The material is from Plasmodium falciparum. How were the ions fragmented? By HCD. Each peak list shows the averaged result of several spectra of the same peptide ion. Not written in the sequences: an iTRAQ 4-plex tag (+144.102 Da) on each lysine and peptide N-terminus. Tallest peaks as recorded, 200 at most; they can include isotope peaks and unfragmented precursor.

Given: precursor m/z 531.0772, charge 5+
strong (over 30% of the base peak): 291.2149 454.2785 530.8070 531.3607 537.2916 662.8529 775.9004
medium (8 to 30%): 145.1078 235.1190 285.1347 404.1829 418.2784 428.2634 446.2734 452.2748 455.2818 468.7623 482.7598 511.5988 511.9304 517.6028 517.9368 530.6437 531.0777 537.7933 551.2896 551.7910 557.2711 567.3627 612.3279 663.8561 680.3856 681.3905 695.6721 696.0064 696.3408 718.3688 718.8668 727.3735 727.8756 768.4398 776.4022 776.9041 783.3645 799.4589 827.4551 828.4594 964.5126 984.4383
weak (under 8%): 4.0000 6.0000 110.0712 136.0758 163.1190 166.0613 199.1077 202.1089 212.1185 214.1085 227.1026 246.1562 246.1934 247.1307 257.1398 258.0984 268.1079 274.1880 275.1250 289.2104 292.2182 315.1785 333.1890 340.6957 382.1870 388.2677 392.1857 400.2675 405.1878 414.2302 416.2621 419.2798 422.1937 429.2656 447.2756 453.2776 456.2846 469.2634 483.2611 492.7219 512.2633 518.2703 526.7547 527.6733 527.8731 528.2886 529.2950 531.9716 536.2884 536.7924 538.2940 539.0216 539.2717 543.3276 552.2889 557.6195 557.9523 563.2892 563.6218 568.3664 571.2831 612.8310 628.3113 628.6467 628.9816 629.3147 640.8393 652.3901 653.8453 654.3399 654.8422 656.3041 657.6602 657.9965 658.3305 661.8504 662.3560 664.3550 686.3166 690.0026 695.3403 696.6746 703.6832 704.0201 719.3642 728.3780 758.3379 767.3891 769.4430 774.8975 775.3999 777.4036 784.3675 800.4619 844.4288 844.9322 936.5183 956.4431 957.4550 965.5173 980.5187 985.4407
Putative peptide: TSLPHFHHPETSRPDSNIYK - almost certain, 99%
Modified residues: only the fixed ones
Monoisotopic mass: 2650.3496 Da
Bond coverage: 17 of 19
Stretches of unproven order: S12-R13, P14-D15
Interpreted peaks:
y1 +K: 291.2149
y2 +Y: 454.2785
y3 +I: 567.3627
y5 +SN: 768.4398
y7 +PD: 980.5187
y9^2+ +SR: 612.3279
y10^2+ +T: 662.8529
y11^2+ +E: 727.3735
y12^2+ +P: 775.9004
y12^3+: 517.6028
y13^2+ +H: 844.4288
y13^3+: 563.2892
y15^3+ +FH: 657.9965
y16^3+ +H: 703.6832
b1 +T: 246.1562
b2 +S: 333.1890
b3 +L: 446.2734
b4 +P: 543.3276
b5 +H: 680.3856
b5^2+: 340.6957
b6 +F: 827.4551
b6^2+: 414.2302
b7 +H: 964.5126
b7^2+: 482.7598
b8^2+ +H: 551.2896
b16^3+: 657.6602
b17^3+ +N: 695.6721
y1-NH3: 274.1880
y10-H2O^2+: 653.8453
y10-NH3^2+: 654.3399
y11-H2O^2+: 718.3688
y12-NH3^2+: 767.3891
b2-H2O: 315.1785
b3-H2O: 428.2634
a3: 418.2784
a5: 652.3901
a6: 799.4589
a7: 936.5183
parent-NH3^5+: 527.6733
parent^5+: 531.0777
PE-CO internal: 199.1077
PE internal: 227.1026
PH internal: 235.1190
HH-CO internal: 247.1307
HF-CO internal: 257.1398
HH internal: 275.1250
HF internal: 285.1347
PHF internal: 382.1870
HFH internal: 422.1937
PETSR internal: 571.2831
PHFHH internal: 656.3041
H immonium: 110.0712
Y immonium: 136.0758
tag ion: 145.1078
y1 isotope: 292.2182
a3 isotope: 419.2798
b3-H2O isotope: 429.2656
b3 isotope: 447.2756
y2 isotope: 455.2818
y2 2nd isotope: 456.2846
b7^2+ isotope: 483.2611
y12^3+ isotope: 517.9368
y12^3+ 2nd isotope: 518.2703
parent-NH3^5+ isotope: 527.8731
b8^2+ isotope: 551.7910
b8^2+ 2nd isotope: 552.2889
y13^3+ isotope: 563.6218
y3 isotope: 568.3664
y9^2+ isotope: 612.8310
y10-NH3^2+ isotope: 654.8422
y15^3+ isotope: 658.3305
b5 isotope: 681.3905
b17^3+ isotope: 696.0064
b17^3+ 2nd isotope: 696.3408
b17^3+ 3rd isotope: 696.6746
y16^3+ isotope: 704.0201
y11-H2O^2+ isotope: 718.8668
y11-H2O^2+ 2nd isotope: 719.3642
y11^2+ isotope: 727.8756
y11^2+ 2nd isotope: 728.3780
y5 isotope: 769.4430
y12^2+ isotope: 776.4022
y12^2+ 2nd isotope: 776.9041
y12^2+ 3rd isotope: 777.4036
a6 isotope: 800.4619
b6 isotope: 828.4594
y13^2+ isotope: 844.9322
b7 isotope: 965.5173